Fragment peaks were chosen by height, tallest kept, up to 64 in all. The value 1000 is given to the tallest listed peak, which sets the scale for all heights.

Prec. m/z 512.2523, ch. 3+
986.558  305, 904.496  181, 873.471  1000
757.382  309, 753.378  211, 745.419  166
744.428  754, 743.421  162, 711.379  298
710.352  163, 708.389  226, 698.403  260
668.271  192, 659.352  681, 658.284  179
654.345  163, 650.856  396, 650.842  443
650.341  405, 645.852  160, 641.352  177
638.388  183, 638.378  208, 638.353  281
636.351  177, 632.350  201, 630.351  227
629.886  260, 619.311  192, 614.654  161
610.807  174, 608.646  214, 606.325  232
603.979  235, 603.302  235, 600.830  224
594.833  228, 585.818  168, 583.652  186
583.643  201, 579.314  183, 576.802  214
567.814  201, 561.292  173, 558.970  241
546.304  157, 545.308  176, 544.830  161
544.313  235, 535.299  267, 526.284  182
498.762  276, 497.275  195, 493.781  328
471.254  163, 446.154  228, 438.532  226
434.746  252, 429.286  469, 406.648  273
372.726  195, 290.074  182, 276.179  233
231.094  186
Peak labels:
429.286  y4
493.781  y9^2
535.299  y10-18^2
544.313  y5
585.818  y11-18^2
594.833  y11^2
650.341  y12-18^2
650.842  y12-17^2
659.352  y12^2
744.428  y7
873.471  y8
986.558  y9
Interpretation: GC[Carbamidomethyl]ETTIETVDGPKK, probability 99%
Mods: carbamidomethylation on C2
Elemental formula: C63H107N17O25S
Precursor mass error: +0.4 ppm
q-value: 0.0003
Precursor neutral mass: 1533.735 Da

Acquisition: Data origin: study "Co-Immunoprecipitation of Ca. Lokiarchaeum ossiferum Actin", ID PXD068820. This sample is of Candidatus Lokiarchaeum ossiferum origin. Recorded for this sample: material: formaldehyde-crosslinked cell lysate; treatment: anti-Lokiactin antibody pull-down; extract: immunoprecipitation, on-bead digest. Digestion was done with trypsin. Source instrument: timsTOF HT.